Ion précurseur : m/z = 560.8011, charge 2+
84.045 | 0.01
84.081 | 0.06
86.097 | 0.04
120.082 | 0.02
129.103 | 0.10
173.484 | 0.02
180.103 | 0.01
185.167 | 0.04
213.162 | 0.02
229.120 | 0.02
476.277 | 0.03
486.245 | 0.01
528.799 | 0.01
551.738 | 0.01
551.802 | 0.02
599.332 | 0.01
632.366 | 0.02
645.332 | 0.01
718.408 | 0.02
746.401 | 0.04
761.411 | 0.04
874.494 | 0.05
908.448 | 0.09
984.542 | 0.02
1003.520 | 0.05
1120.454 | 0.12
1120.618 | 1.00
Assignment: VLM(+15.99)EGVKTEV (0.99)
Molecular formula: C48H85N11O17S
Theoretical neutral mass: 1119.5846 Da
Mass error: +2.8 ppm
Intensity explained: 24%
Cleavages seen: 5 of 9
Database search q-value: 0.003
Protein: Sterol regulatory element-binding protein 1 (SREBF1, P36956)
Residues the ladder does not order: V1-L2, G5-V6, K7-E9
Identified fragments: [(84.045, "E-H2O immonium"), (84.081, "K-NH3 immonium"), (86.097, "L/I immonium"), (185.167, "a2"), (213.162, "b2"), (229.120, "y2-H2O"), (476.277, "y4"), (551.802, "parent-H2O^2"), (632.366, "y6"), (645.332, "b6"), (761.411, "y7"), (908.448, "y8"), (1003.520, "b9")]

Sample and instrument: In terms of species, the sample is from Homo sapiens. The sample: run type: fraction series; strain: SK-N-MC expressing HLA-A*02:01; material: cells; health: Ewing sarcoma; treatment: untreated; extract: HLA class I peptides (bb7.2 immunoprecipitation); fraction: 8. Protease treatment was omitted before the peptides were measured. The instrument used was Orbitrap Fusion.